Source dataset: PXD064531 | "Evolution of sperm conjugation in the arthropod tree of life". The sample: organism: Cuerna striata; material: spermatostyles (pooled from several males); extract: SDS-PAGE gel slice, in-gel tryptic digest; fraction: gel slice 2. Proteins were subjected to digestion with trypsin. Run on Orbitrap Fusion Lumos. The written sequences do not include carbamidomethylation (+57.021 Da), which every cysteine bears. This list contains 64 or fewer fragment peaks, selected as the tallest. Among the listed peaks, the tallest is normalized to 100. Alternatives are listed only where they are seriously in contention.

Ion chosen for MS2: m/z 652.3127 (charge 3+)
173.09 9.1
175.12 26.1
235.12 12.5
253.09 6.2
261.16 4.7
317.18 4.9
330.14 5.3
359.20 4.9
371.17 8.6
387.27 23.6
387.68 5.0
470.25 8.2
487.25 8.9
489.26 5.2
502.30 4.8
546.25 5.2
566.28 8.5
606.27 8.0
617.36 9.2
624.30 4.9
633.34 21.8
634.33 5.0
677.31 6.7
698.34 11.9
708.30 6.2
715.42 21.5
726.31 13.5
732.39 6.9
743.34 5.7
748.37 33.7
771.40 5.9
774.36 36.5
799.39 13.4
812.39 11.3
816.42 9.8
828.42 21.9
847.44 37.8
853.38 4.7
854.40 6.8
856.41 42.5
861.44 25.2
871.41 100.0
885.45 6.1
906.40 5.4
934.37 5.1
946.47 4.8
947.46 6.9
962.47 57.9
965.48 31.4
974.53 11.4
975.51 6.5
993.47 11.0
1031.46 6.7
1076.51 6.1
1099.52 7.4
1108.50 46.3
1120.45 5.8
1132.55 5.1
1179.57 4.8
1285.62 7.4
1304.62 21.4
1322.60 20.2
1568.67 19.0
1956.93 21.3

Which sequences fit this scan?
1) GQQRPMTGHDVDMDLVR 0.99

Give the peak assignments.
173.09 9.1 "n/a"
175.12 26.1 "y1"
235.12 12.5 "n/a"
253.09 6.2 "HD internal"
261.16 4.7 "n/a"
317.18 4.9 "y5++"
330.14 5.3 "n/a"
359.20 4.9 "n/a"
371.17 8.6 "n/a"
387.27 23.6 "y3"
387.68 5.0 "n/a"
470.25 8.2 "b4"
487.25 8.9 "n/a"
489.26 5.2 "n/a"
502.30 4.8 "y4"
546.25 5.2 "n/a"
566.28 8.5 "n/a"
606.27 8.0 "n/a"
617.36 9.2 "n/a"
624.30 4.9 "n/a"
633.34 21.8 "y5"
634.33 5.0 "n/a"
677.31 6.7 "n/a"
698.34 11.9 "n/a"
708.30 6.2 "n/a"
715.42 21.5 "n/a"
726.31 13.5 "n/a"
732.39 6.9 "n/a"
743.34 5.7 "y13++"
748.37 33.7 "y6"
771.40 5.9 "a7"
774.36 36.5 "n/a"
799.39 13.4 "b7"
812.39 11.3 "y14-H2O++"
816.42 9.8 "n/a"
828.42 21.9 "a8"
847.44 37.8 "y7"
853.38 4.7 "n/a"
854.40 6.8 "n/a"
856.41 42.5 "b8"
861.44 25.2 "n/a"
871.41 100.0 "n/a"
885.45 6.1 "n/a"
906.40 5.4 "n/a"
934.37 5.1 "n/a"
946.47 4.8 "n/a"
947.46 6.9 "n/a"
962.47 57.9 "y8"
965.48 31.4 "a9"
974.53 11.4 "n/a"
975.51 6.5 "n/a"
993.47 11.0 "b9"
1031.46 6.7 "n/a"
1076.51 6.1 "n/a"
1099.52 7.4 "y9"
1108.50 46.3 "b10"
1120.45 5.8 "n/a"
1132.55 5.1 "n/a"
1179.57 4.8 "n/a"
1285.62 7.4 "n/a"
1304.62 21.4 "n/a"
1322.60 20.2 "b12"
1568.67 19.0 "b14"
1956.93 21.3 "n/a"
Probably mixed in: SGGQIEDTELVR [z=2] - b4 330.14, y5 617.36, y6 732.39, y7 861.44